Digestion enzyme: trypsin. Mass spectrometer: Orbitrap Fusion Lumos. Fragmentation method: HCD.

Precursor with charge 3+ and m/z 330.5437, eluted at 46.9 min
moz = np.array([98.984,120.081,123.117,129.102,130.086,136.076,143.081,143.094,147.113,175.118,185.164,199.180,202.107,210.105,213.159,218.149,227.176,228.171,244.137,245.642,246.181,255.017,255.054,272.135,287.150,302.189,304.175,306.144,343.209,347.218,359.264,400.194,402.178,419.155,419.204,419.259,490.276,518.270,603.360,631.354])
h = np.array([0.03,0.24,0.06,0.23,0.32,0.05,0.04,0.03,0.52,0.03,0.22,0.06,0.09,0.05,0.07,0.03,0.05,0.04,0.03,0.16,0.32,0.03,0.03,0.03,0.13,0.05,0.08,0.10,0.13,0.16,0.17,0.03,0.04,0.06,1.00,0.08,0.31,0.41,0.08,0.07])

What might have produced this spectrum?
#1 FRDVIIVK (confident, 99%)

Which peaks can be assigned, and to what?
y1 147.11 | y2 246.18 | y3 359.26 | b2 304.18 | b3 419.20 | b3^2 210.11 | b4 518.27 | b5 631.35 | y1-H2O 129.10 | y1-NH3 130.09 | y2-H2O 228.17 | b2-NH3 287.15 | b3-NH3 402.18 | a4 490.28 | a5 603.36 | internal-VI-CO 185.16 | internal-II-CO 199.18 | internal-VI 213.16 | internal-II 227.18 | internal-RD 272.14 | immonium F 120.08